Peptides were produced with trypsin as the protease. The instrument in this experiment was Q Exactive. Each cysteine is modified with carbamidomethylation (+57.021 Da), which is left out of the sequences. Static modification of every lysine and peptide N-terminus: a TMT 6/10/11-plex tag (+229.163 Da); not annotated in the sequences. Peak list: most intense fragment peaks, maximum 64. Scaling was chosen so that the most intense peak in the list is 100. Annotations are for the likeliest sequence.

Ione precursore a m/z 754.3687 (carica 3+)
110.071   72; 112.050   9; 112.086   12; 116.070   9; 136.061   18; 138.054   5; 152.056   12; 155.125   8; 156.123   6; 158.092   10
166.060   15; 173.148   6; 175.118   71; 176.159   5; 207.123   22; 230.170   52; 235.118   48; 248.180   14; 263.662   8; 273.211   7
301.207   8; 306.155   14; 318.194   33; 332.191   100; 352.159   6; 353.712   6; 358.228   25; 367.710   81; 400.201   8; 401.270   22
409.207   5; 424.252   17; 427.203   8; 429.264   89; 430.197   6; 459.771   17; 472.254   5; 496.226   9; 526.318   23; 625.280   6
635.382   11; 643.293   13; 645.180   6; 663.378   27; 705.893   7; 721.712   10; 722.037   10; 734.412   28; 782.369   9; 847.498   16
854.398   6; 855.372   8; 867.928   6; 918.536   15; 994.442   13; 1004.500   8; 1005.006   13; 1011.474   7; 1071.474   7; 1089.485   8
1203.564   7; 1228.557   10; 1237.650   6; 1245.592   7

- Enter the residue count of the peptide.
  A total of 18 residues.

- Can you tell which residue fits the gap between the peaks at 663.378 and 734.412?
  Here the gap is 71.034, a match for alanine (A) with its residue mass of 71.037.

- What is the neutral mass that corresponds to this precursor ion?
  2260.084 Da, i.e. (m/z − 1.00728) × 3.

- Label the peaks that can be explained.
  {"175.12": "y1 +R", "427.20": "y3 +HD", "301.21": "b1 +A", "358.23": "b2 +G", "429.26": "b3 +A", "526.32": "b4 +P", "663.38": "b5 +H", "332.19": "b5++", "734.41": "b6 +A", "367.71": "b6++", "847.50": "b7 +L", "424.25": "b7++", "918.54": "b8 +A", "459.77": "b8++", "158.09": "y1-NH3", "496.23": "y4-H3PO4", "643.29": "y5-H3PO4", "400.20": "y6-H3PO4++", "1011.47": "y8-H3PO4", "1245.59": "y10-H3PO4", "867.93": "y15-H3PO4++", "273.21": "a1", "401.27": "a3", "635.38": "a5", "721.71": "precursor-H3PO4+++", "207.12": "internal PH-CO", "235.12": "internal PH", "306.16": "internal APH", "110.07": "imm H", "112.09": "imm R-NH3", "230.17": "cleaved tag"}

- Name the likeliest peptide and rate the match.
  AGAPHALAPHPDRFS[+79.9663]HDR [near certain]

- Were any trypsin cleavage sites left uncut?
  The missed-cleavage count is 1, with no cut after R13.